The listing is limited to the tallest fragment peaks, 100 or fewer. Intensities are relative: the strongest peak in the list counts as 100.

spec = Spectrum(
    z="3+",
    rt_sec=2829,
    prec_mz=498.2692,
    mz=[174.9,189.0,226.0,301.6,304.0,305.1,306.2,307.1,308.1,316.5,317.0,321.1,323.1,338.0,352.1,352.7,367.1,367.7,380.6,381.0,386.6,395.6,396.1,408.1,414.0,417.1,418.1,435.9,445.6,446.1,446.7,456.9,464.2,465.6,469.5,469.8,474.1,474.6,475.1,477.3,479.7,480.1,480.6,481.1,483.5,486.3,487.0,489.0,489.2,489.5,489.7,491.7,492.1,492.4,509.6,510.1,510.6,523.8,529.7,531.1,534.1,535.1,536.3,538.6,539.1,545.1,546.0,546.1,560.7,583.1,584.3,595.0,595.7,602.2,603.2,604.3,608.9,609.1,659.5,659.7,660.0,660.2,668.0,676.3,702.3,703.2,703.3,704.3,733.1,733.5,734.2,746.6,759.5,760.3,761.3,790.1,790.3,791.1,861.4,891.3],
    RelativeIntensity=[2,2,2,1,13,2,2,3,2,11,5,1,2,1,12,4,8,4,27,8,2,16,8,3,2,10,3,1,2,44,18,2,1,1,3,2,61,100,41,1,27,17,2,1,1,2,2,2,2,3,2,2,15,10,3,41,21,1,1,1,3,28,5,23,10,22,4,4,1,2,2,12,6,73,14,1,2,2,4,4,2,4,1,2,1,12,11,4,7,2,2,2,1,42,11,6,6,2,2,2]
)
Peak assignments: [(474.6, "b7(2+)"), (602.2, "y6"), (474.1, "y4"), (446.1, "b6(2+)"), (760.3, "b5"), (510.1, "b8(2+)"), (535.1, "b2"), (380.6, "b5(2+)"), (479.7, "y10(2+)"), (538.6, "b9(2+)"), (545.1, "y5"), (395.6, "y8(2+)"), (603.2, "y6 13C"), (304.0, "y2"), (352.1, "b4(2+)"), (703.2, "b4"), (761.3, "b5 13C"), (316.5, "b3(2+)"), (492.4, "parent-H2O(3+)"), (417.1, "y3"), (367.1, "y7(2+)"), (733.1, "y7"), (790.3, "y8"), (546.0, "y5 13C"), (659.7, "b11(2+)"), (408.1, "a1"), (418.1, "y3 13C"), (861.4, "y9"), (791.1, "y8 13C")]
Putative peptide: [TMTpro]-MVPAGMGAGLER
Probability correct: 99%
Modified residues: a TMTpro tag on the N-terminus | Theoretical neutral mass: 1491.7862 Da | Error: -0.3 ppm | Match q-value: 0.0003 | Protein's organism: Homo sapiens

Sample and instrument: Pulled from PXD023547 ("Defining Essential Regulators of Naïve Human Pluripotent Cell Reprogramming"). This sample is of Homo sapiens origin. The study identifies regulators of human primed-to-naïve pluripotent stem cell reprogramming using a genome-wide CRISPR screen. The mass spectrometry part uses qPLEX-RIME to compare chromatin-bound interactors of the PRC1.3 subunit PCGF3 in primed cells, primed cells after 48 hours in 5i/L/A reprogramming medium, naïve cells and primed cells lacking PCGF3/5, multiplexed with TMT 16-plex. Recorded for this sample: material: pluripotent stem cell chromatin; extract: anti-PCGF3+5 chromatin immunoprecipitation (RIME). Enzymatic digestion was performed using trypsin. Which instrument and fragmentation? Orbitrap Fusion Lumos and CID. Fragment m/z values are accurate only to about 0.5.